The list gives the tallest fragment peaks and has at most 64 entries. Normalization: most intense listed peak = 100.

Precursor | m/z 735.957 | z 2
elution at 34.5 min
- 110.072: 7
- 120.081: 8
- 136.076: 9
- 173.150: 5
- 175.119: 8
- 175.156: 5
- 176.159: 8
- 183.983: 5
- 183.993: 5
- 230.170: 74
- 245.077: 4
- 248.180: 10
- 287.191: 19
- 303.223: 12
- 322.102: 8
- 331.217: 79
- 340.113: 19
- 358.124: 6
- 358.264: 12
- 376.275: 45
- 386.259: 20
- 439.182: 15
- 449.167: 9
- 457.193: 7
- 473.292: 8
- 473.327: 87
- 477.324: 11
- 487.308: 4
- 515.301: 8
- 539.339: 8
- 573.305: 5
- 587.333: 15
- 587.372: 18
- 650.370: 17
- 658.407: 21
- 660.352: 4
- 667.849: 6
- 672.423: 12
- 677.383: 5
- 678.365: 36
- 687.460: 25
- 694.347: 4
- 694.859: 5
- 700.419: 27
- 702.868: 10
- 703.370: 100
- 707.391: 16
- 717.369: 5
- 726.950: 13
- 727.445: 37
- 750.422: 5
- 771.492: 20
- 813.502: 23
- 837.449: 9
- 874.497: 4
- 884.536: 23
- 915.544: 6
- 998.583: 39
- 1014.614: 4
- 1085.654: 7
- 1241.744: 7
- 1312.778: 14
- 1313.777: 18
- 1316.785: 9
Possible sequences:
1. [TMT6plex]-GVSNILANPK[TMT6plex]: 99%
PTMs: a TMT 6/10/11-plex tag on the N-terminus and a TMT 6/10/11-plex tag on K10
Share of listed intensity explained: 47%
Backbone bonds with an ion: 9 of 9
Protein: Polysaccharide biosynthesis tyrosine autokinase (E8L03_20185, A0ABX6NK86)
Assigned peaks:
m/z 230.170: intact tag
m/z 287.191: b1
m/z 358.264: a2
m/z 376.275: y1
m/z 386.259: b2
m/z 473.292: b3
m/z 473.327: y2
m/z 587.333: b4
m/z 587.372: y3
m/z 658.407: y4
m/z 672.423: a5
m/z 700.419: b5
m/z 726.950: precursor-H2O 2+
m/z 727.445: precursor-NH3 2+
m/z 771.492: y5
m/z 813.502: b6
m/z 884.536: b7
m/z 998.583: b8
m/z 1085.654: y8

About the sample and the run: Sample source (organism): Oceanidesulfovibrio marinus. Experimental condition: run type: fraction series; strain: CS1; material: cells. The digestion used trypsin. Mass spectrometer: Q Exactive Plus. Fragmentation method: HCD.